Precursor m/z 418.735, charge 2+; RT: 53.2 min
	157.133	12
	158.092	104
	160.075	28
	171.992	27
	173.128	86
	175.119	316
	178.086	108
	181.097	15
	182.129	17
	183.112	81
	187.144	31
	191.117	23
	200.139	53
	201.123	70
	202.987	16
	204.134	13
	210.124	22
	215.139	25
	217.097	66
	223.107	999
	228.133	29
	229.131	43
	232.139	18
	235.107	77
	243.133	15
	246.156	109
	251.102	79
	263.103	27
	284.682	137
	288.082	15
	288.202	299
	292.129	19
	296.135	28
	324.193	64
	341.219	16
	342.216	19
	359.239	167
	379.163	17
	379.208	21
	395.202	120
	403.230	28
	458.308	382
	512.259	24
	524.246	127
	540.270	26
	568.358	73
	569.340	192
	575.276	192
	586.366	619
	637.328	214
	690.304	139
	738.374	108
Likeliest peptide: SYQVLAR
P(correct): 99%
PTMs: none
Calculated mass: 835.4552 Da
Intensity explained: 57%
Backbone bonds with an ion: 5 of 6
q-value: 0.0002
From protein: DNA polymerase III subunit gamma/tau (dnaX, Q9I3I1)
Protein positions: 2-8
Protein's organism: Pseudomonas aeruginosa
Measured neutral mass: 835.455 Da
What each peak is:
	157.133	12 ?
	158.092	104 y1-NH3
	160.075	28 ?
	171.992	27 ?
	173.128	86 ?
	175.119	316 y1
	178.086	108 ?
	181.097	15 ?
	182.129	17 ?
	183.112	81 ?
	187.144	31 ?
	191.117	23 ?
	200.139	53 int(QV-CO)
	201.123	70 ?
	202.987	16 ?
	204.134	13 ?
	210.124	22 ?
	215.139	25 ?
	217.097	66 ?
	223.107	999 a2
	228.133	29 int(QV)
	229.131	43 y2-NH3
	232.139	18 ?
	235.107	77 ?
	243.133	15 ?
	246.156	109 y2
	251.102	79 b2
	263.103	27 ?
	284.682	137 ?
	288.082	15 ?
	288.202	299 ?
	292.129	19 int(YQ)
	296.135	28 ?
	324.193	64 ?
	341.219	16 int(QVL)
	342.216	19 y3-NH3
	359.239	167 y3
	379.163	17 b3
	379.208	21 ?
	395.202	120 ?
	403.230	28 ?
	458.308	382 y4
	512.259	24 ?
	524.246	127 ?
	540.270	26 ?
	568.358	73 ?
	569.340	192 y5-NH3
	575.276	192 ?
	586.366	619 y5
	637.328	214 ?
	690.304	139 ?
	738.374	108 ?
Likely co-fragmented peptide: VTIEYGR, 2+, precursor 419.23. Ions: b2 201.123, y2 232.139, y3 395.202, y4 524.246, y5 637.328, y6 738.374

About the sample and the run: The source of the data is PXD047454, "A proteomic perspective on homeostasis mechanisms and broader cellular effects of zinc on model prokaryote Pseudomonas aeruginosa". Sample origin: Pseudomonas aeruginosa PAO1. Sample details: material: cells; medium: M9 minimal medium; time: 16 h (mid-log phase). Protein digestion was performed with trypsin. MS used: Q Exactive.